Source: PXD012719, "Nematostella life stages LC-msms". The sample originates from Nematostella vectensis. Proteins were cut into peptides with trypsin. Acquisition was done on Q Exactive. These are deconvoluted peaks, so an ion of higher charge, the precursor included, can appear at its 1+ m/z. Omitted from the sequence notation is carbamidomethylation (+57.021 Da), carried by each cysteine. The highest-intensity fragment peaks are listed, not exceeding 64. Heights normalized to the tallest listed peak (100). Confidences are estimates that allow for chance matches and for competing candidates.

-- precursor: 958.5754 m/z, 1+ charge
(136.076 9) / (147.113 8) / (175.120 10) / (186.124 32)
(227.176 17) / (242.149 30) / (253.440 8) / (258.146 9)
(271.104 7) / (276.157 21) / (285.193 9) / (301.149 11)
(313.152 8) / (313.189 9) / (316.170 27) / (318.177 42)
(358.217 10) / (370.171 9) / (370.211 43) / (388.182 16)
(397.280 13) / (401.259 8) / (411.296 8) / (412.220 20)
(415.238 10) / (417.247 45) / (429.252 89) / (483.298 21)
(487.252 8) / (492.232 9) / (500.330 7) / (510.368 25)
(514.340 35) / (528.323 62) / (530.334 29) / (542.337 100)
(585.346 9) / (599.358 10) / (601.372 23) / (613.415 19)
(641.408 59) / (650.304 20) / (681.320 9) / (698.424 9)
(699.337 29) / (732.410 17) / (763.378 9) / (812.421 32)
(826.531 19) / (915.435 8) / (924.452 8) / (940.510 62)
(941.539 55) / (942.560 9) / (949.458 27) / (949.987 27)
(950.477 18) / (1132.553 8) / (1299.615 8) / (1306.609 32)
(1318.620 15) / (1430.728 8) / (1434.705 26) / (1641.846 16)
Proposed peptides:
1. LLMALVGKN | confident
Molecular formula: C43H79N11O11S
Explained intensity: 44%
Cleavages seen: 7 of 8
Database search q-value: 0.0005
Neutral mass: 957.568 Da
Interpreted peaks: [(227.18, "b2"), (285.19, "internal VGK"), (316.17, "internal LMA"), (318.18, "y3"), (358.22, "b3"), (401.26, "a4"), (415.24, "internal MALV"), (417.25, "y4"), (429.25, "b4"), (514.34, "a5"), (530.33, "y5"), (542.34, "b5"), (601.37, "y6"), (613.42, "a6"), (641.41, "b6"), (698.42, "b7"), (732.41, "y7"), (826.53, "b8"), (941.54, "p-NH3")]